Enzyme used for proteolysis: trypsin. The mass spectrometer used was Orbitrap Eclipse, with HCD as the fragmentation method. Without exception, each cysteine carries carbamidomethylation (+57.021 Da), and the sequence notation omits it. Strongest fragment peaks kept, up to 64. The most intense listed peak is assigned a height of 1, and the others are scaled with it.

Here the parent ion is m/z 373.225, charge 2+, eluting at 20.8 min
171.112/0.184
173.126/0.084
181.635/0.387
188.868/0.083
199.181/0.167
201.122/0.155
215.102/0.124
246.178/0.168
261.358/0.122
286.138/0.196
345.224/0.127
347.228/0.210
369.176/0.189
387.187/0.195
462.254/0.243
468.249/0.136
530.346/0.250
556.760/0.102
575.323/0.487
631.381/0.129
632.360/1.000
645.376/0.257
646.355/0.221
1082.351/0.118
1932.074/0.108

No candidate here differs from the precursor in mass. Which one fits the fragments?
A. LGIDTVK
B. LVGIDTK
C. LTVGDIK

A, LGIDTVK.

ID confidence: 98%
Peaks accounted for:
171.112: b(2)
246.178: y(2)
286.138: int GID
347.228: y(3)
387.187: int GIDT
462.254: y(4)
632.360: y(6)